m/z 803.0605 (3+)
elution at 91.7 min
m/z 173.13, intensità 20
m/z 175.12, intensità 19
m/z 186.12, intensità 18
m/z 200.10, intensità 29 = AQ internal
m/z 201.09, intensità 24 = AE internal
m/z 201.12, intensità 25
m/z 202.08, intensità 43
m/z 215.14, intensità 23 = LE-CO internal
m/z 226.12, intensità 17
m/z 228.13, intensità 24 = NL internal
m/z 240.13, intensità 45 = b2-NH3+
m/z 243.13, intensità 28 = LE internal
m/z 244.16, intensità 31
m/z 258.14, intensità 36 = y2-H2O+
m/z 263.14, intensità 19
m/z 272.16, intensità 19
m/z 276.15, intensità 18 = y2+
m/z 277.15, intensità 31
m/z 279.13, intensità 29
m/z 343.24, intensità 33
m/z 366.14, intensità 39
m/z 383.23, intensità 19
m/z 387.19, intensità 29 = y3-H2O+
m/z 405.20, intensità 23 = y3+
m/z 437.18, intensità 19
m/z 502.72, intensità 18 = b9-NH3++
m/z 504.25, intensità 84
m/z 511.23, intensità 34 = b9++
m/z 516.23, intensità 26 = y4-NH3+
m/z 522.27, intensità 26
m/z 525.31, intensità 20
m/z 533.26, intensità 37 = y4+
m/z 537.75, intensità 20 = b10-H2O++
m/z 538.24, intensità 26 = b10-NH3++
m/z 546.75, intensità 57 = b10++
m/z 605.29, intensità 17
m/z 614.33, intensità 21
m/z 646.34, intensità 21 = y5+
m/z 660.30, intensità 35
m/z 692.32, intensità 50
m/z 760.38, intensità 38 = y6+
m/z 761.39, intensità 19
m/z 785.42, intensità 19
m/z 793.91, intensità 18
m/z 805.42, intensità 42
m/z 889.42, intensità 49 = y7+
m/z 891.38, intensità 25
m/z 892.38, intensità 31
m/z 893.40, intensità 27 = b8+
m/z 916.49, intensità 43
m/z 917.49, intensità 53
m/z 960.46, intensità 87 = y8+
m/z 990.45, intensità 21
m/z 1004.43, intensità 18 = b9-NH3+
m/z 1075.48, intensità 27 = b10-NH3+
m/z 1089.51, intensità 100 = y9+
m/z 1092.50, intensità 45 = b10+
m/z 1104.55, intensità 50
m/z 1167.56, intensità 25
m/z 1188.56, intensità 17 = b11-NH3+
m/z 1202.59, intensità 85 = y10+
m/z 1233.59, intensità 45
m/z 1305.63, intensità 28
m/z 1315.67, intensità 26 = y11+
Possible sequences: {"QKYSDAEAQAILEAENLQEEK": "very high"}
Chemical formula: C102H163N27O40
Theoretical neutral mass: 2406.1551 Da
Error: +1.9 ppm
Explained intensity: 50%
Backbone bonds with an ion: 12 of 20
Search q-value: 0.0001
Source protein: Uncharacterized protein (NEMVEDRAFT_v1g232720, A7S562)
Location: 40-60
Protein's organism: Nematostella vectensis

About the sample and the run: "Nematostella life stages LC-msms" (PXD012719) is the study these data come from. This one is from Nematostella vectensis. Proteins were proteolysed with trypsin. Which instrument and fragmentation? Q Exactive and HCD.